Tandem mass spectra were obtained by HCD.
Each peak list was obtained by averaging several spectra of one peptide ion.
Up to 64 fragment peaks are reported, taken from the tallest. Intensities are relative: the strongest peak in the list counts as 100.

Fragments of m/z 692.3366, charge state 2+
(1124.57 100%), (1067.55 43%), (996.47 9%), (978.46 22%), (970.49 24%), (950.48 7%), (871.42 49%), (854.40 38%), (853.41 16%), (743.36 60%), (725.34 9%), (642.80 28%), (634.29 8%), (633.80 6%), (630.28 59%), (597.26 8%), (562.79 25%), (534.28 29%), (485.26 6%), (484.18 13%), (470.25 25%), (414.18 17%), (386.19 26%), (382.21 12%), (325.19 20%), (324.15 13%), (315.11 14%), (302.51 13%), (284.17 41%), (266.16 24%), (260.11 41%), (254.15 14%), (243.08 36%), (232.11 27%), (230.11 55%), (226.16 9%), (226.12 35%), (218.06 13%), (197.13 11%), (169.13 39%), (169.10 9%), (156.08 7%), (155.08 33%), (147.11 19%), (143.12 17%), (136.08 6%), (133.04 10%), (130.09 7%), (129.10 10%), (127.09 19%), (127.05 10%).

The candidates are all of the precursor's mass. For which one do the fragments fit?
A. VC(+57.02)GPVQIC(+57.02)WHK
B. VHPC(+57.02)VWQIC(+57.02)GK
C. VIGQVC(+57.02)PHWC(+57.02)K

VC(+57.02)GPVQIC(+57.02)WHK, candidate A.

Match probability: 99%
Peak annotations:
1124.57 y9+
743.36 y5+
630.28 y4+
871.42 y6+
1067.55 y8+
284.17 y2+
260.11 b2+
169.13 internal PV-CO
854.40 y6-NH3+
155.08 internal GP
534.28 y8++
642.80 y10++
232.11 a2+
386.19 a4+
470.25 y3+
562.79 y9++
266.16 y2-H2O+
970.49 y7+
325.19 internal PVQ
127.09 internal GP-CO
147.11 y1+
414.18 b4+
315.11 internal C(+57.02)GP
254.15 internal GPV
324.15 internal WH
218.06 internal C(+57.02)G
484.18 internal C(+57.02)WH
382.21 internal GPVQ
197.13 internal PV
133.04 immonium C(cam)
129.10 y1-H2O+
634.29 y10-NH3++
597.26 internal IC(+57.02)WH
130.09 y1-NH3+